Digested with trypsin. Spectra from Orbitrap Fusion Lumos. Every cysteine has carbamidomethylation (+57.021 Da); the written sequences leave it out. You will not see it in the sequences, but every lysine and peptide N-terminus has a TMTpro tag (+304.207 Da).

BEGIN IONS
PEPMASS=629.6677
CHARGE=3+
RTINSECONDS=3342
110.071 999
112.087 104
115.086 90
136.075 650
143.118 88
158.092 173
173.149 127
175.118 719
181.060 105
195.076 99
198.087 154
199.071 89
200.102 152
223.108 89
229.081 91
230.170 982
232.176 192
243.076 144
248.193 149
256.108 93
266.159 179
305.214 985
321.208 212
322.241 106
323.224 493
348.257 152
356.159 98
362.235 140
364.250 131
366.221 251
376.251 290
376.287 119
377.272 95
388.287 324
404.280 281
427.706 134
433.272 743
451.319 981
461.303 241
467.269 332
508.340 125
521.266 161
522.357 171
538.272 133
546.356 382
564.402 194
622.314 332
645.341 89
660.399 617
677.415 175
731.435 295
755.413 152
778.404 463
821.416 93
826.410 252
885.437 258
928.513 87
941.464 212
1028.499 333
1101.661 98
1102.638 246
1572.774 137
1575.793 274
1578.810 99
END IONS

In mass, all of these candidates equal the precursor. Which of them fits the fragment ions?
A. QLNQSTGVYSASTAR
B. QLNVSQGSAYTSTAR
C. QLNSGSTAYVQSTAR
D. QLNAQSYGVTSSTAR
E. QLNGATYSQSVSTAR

(D)
Matches among the b and y ions: 4 for A, 4 for B, 4 for C, 10 for D and 4 for E.

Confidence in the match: almost certain, 99%
Fragment assignments: y1 at 175.12 | y5 at 521.27 | y6 at 622.31 | y8 at 778.40 | y9 at 941.46 | y10 at 1028.50 | b1 at 433.27 | b2 at 546.36 | b3 at 660.40 | b4 at 731.44 | y1-NH3 at 158.09 | b6-H2O at 928.51 | immonium R-NH3 at 112.09 | immonium Y at 136.08 | intact tag at 305.21